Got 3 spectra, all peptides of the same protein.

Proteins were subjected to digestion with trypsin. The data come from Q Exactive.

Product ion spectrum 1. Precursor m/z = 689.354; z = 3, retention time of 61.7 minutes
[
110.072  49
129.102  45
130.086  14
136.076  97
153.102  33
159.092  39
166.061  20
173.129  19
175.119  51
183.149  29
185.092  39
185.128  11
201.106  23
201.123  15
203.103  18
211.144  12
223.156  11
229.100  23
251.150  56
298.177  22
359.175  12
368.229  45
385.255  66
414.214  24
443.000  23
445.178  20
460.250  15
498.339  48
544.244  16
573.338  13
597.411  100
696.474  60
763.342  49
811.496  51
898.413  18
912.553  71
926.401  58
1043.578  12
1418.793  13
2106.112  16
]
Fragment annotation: [(175.119, "y1"), (385.255, "y3"), (498.339, "y4"), (597.411, "y5"), (696.474, "y6"), (811.496, "y7"), (912.553, "y8"), (1043.578, "y9"), (251.150, "b2"), (414.214, "b3"), (763.342, "b6"), (926.401, "b7"), (368.229, "y3-NH3"), (223.156, "a2"), (898.413, "a7"), (183.149, "internal LP-CO"), (201.106, "internal PM-CO"), (211.144, "internal LP"), (229.100, "internal PM"), (445.178, "internal PMTD"), (544.244, "internal PMTDV"), (110.072, "H immonium"), (136.076, "Y immonium")]
ID: IHYYEGYPMTDVVLPIR
Conf.: firm, 99%

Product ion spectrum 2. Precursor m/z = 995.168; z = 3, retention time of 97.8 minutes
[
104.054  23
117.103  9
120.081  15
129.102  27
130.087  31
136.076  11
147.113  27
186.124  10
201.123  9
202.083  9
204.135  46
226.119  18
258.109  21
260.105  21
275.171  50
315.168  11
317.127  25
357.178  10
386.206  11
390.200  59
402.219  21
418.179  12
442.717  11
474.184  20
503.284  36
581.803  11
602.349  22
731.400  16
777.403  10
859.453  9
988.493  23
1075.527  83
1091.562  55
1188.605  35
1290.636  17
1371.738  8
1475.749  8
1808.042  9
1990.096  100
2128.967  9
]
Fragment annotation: [(147.113, "y1"), (204.135, "y2"), (275.171, "y3"), (390.200, "y4"), (503.284, "y5"), (602.349, "y6"), (731.400, "y7"), (859.453, "y8"), (988.493, "y9"), (1075.527, "y10"), (1188.605, "y11"), (1475.749, "y14"), (260.105, "b2"), (317.127, "b3"), (777.403, "b7"), (1091.562, "b10"), (1290.636, "b13"), (129.102, "y1-H2O"), (130.087, "y1-NH3"), (186.124, "y2-H2O"), (201.123, "internal IS"), (202.083, "internal SN"), (258.109, "internal EQ"), (315.168, "internal ISN"), (357.178, "internal QEV"), (386.206, "internal SNLA"), (474.184, "internal SEQE"), (104.054, "M immonium"), (120.081, "F immonium")]
ID: VC[Carbamidomethyl]GISFISNLAAGMSSSLLSEQEVLDAGK
Conf.: firm, 99%

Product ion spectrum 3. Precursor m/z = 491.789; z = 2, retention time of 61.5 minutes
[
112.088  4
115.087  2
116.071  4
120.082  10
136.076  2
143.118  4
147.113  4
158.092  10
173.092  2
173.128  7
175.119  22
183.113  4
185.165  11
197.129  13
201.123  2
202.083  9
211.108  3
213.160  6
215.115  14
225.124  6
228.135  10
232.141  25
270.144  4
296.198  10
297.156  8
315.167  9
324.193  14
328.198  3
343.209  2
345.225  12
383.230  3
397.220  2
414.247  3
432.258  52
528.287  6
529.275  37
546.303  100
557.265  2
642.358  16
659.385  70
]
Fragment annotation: [(175.119, "y1"), (232.141, "y2"), (345.225, "y3"), (432.258, "y4"), (546.303, "y5"), (659.385, "y6"), (225.124, "b2"), (324.193, "b3"), (158.092, "y1-NH3"), (215.115, "y2-NH3"), (328.198, "y3-NH3"), (414.247, "y4-H2O"), (528.287, "y5-H2O"), (529.275, "y5-NH3"), (642.358, "y6-NH3"), (197.129, "a2"), (296.198, "a3"), (173.128, "internal SI-CO"), (183.113, "internal SI-H2O"), (185.165, "internal LV-CO"), (201.123, "internal SI"), (202.083, "internal NS"), (213.160, "internal LV"), (228.135, "internal LN"), (297.156, "internal LNS-H2O"), (315.167, "internal LNS"), (112.088, "R-NH3 immonium")]
ID: [Gln->pyro-Glu]-QLVLNSIGR
Conf.: firm, 99%

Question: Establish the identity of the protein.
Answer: Purine nucleoside phosphorylase (HMPREF9195_00409, A0AA87TFM3, Treponema medium).

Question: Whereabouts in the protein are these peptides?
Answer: IHYYEGYPMTDVVLPIR (82-98), VCGISFISNLAAGMSSSLLSEQEVLDAGK (227-255), QLVLNSIGR (263-271).

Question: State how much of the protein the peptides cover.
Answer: Residues covered: 55; residues in the protein: 275; coverage: 20%.